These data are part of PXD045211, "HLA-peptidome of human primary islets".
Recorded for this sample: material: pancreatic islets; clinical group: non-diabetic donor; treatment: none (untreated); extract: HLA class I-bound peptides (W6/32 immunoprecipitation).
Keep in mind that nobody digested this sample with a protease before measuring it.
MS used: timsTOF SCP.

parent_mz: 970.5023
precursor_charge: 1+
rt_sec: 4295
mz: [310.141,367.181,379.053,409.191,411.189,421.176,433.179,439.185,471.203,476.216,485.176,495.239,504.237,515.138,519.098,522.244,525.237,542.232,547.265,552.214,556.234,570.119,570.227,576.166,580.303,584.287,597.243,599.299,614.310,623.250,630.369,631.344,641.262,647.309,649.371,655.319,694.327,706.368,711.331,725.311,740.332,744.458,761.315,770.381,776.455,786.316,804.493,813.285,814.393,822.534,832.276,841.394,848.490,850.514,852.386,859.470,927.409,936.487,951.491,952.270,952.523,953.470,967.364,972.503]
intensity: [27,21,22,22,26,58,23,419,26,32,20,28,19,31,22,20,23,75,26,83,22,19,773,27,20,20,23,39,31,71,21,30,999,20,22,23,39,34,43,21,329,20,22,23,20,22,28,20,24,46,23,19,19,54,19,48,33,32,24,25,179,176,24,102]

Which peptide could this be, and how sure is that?
[Gln->pyro-Glu]-QPTEMAVVL
ID confidence: 99%

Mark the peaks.
- b3, 310.141
- a4, 411.189
- b4-18, 421.176
- internal-TEMA, 433.179
- b4, 439.185
- a5, 542.232
- b5-18, 552.214
- b5, 570.227
- b6-18, 623.250
- b6, 641.262
- b7, 740.332
- y8, 859.470
- parent-17, 953.470

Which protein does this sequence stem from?
G-protein coupled receptor family C group 5 member B (GPRC5B, Q9NZH0), residues 377 to 385.

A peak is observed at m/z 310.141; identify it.
The signal at m/z 310.141 is annotated b3: the first 3 residues (QPT), charge 1+.